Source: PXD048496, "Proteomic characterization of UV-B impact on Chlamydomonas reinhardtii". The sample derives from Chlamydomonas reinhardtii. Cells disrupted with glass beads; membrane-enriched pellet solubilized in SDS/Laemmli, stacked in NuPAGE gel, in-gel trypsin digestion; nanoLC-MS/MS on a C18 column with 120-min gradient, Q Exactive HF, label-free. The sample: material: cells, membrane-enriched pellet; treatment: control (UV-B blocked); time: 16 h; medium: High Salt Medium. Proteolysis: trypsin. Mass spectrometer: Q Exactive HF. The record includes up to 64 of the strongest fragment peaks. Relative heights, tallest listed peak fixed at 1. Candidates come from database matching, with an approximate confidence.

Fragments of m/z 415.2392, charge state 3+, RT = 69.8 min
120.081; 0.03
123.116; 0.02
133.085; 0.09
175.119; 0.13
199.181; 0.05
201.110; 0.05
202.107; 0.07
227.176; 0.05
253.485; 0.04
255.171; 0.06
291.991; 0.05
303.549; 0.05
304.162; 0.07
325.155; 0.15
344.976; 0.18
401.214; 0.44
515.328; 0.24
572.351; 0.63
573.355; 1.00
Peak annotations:
- imm. F, 120.08
- y1, 175.12
- a2, 199.18
- y3^2, 201.11
- b2, 227.18
- y2, 304.16
- y3, 401.21
Ranking:
* LLFELGGIPER | high
Modified residues: none | Theoretical neutral mass: 1242.6972 Da | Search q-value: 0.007 | Order taken from the database: F3-I8